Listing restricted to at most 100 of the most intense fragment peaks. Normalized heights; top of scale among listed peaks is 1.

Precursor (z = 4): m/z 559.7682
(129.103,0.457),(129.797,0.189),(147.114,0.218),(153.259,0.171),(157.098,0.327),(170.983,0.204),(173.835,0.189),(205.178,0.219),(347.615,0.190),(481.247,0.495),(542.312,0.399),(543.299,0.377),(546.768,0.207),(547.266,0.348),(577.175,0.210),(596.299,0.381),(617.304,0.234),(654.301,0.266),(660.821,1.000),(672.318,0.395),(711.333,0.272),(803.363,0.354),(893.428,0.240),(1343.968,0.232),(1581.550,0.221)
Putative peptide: SPDKPADLHMVEIMEMQHK (fairly high, 90%)
Modified residues: none
Formula: C95H154N26O30S3
Theoretical neutral mass: 2235.0486 Da
Precursor mass error: -2.2 ppm
Bond coverage: 8 of 18
Protein: T-complex protein 1 subunit zeta (LOC113496326, A0A7E5VT10)
Position in protein: 181-199
Species: Trichoplusia ni
Peak annotations: 147.114: y1; 672.318: y5; 803.363: y6; 596.299: b6; 711.333: b7; 481.247: b9 2+; 546.768: b10 2+; 660.821: b12 2+; 129.103: y1-H2O; 654.301: y5-H2O; 157.098: a2

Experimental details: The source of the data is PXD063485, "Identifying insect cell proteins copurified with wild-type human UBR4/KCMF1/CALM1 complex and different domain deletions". Origin (species): Trichoplusia ni. Conditions of this sample: strain: High Five cells; material: purified recombinant human UBR4/KCMF1/CALM1 complex with copurified insect proteins; extract: HisTrap affinity and size-exclusion purification. The proteins had been digested by trypsin. The fragmentation method was HCD, and the measurements were made on Orbitrap Exploris 480.